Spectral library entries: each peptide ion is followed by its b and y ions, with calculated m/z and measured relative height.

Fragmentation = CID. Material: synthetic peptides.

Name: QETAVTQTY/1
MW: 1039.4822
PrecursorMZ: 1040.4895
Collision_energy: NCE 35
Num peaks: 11
359.156 6 b3
411.187 8 y3
430.193 15 b4
512.235 100 y4
529.262 71 b5
611.304 17 y5
630.309 39 b6
682.341 12 y6
758.368 72 b7
783.388 28 y7
859.416 86 b8

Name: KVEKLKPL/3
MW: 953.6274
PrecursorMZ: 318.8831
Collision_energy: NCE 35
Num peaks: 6
229.155 14 y2
235.670 57 y4²⁺
299.700 43 b5²⁺
357.213 29 b3
413.773 100 y7²⁺
470.334 14 y4

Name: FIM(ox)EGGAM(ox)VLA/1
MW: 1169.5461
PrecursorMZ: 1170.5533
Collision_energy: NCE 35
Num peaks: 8
634.323 3 y7
651.281 2 b6
722.318 9 b7
763.365 3 y8
869.353 18 b8
910.401 9 y9
968.422 71 b9
1081.506 100 b10

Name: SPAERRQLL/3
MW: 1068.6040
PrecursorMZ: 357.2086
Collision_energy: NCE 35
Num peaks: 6
185.092 9 b2
343.227 6 y5²⁺
407.748 7 y6²⁺
443.267 100 y7²⁺
469.762 9 b8²⁺
491.793 69 y8²⁺

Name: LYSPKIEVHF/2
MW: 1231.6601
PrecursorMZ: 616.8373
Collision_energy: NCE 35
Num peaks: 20
277.155 14 b2
295.171 7 b5²⁺
303.145 5 y2
364.187 10 b3
386.721 5 y6²⁺
402.214 7 y3
435.248 5 y7²⁺
461.239 5 b4
478.764 17 y8²⁺
531.256 5 y4
534.298 100 b9²⁺
560.295 10 y9²⁺
589.334 29 b5
702.419 5 b6
772.435 5 y6
831.461 10 b7
869.488 14 y7
930.529 10 b8
956.520 10 y8
1067.588 14 b9

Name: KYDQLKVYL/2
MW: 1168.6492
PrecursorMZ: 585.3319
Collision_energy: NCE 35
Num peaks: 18
292.166 5 b2
295.165 48 y2
394.234 5 y3
407.193 20 b3
438.253 11 b7²⁺
439.753 2 y7²⁺
519.785 100 b8²⁺
521.284 5 y8²⁺
522.329 11 y4
535.251 4 b4
635.413 5 y5
648.335 23 b5
763.471 13 y6
776.430 36 b6
875.499 54 b7
878.498 14 y7
1038.562 4 b8
1041.562 26 y8

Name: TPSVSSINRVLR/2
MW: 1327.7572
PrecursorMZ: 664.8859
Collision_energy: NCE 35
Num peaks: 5
522.320 40 y9²⁺
565.836 40 y10²⁺
577.830 20 b11²⁺
614.362 80 y11²⁺
1154.653 100 b11

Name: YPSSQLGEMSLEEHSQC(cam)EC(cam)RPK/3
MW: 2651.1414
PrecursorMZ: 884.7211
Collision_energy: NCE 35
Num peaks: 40
261.123 2 b2
348.155 4 b3
400.267 4 y3
489.218 1 y7²⁺
532.734 2 y8²⁺
560.297 7 y4
563.246 4 b5
601.264 7 y9²⁺
665.785 6 y10²⁺
676.330 7 b6
689.340 4 y5
730.306 5 y11²⁺
733.352 3 b7
786.848 11 y12²⁺
794.851 5 b14²⁺
830.364 89 y13²⁺
838.367 2 b15²⁺
849.371 12 y6
862.394 13 b8
895.885 14 y14²⁺
960.406 12 y15²⁺
977.429 5 y7
982.412 2 b17²⁺
988.917 100 y16²⁺
993.435 2 b9
1045.459 60 y17²⁺
1046.933 16 b18²⁺
1064.461 11 y8
1080.467 5 b10
1109.488 15 y18²⁺
1126.948 1 b19²⁺
1153.004 37 y19²⁺
1193.551 3 b11
1196.520 77 y20²⁺
1201.520 7 y9
1204.999 2 b20²⁺
1245.046 9 y21²⁺
1322.593 3 b12
1330.563 3 y10
1451.636 2 b13

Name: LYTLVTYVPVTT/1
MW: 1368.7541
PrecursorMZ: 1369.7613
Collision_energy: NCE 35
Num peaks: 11
417.234 3 y4
516.303 5 y5
590.355 3 b5
679.366 3 y6
691.403 8 b6
780.414 5 y7
854.466 26 b7
953.534 100 b8
1050.587 5 b9
1149.655 15 b10
1250.703 28 b11

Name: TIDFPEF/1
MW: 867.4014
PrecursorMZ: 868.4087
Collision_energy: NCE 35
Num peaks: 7
330.166 3 b3
392.182 100 y3
477.234 8 b4
539.250 18 y4
574.287 6 b5
654.277 12 y5
703.330 17 b6

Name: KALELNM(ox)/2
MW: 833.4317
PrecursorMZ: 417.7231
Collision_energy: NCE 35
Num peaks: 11
166.053 60 y1
200.139 8 b2
280.096 75 y2
313.223 50 b3
335.200 10 b6²⁺
393.180 95 y3
442.266 80 b4
522.223 35 y4
555.350 100 b5
635.307 12 y5
669.393 70 b6

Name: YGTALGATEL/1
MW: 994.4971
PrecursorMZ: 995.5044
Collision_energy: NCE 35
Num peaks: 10
433.229 2 y4
490.251 8 y5
506.261 18 b5
563.282 8 b6
603.335 35 y6
634.320 30 b7
674.372 15 y7
735.367 30 b8
775.420 22 y8
864.410 100 b9

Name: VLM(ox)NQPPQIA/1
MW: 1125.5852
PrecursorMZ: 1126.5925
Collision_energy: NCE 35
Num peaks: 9
428.250 2 y4
525.303 100 y5
602.297 5 b5
653.362 2 y6
699.349 5 b6
767.405 4 y7
914.440 5 y8
924.461 8 b8
1037.545 87 b9

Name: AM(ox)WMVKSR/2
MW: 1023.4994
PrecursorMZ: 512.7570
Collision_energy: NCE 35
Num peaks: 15
175.119 5 y1
219.080 11 b2
245.161 2 y4²⁺
262.151 13 y2
390.246 29 y3
403.721 61 y6²⁺
405.159 21 b3
477.238 24 y7²⁺
489.314 36 y4
536.200 6 b4
620.355 37 y5
635.268 12 b5
763.363 2 b6
806.434 100 y6
850.395 5 b7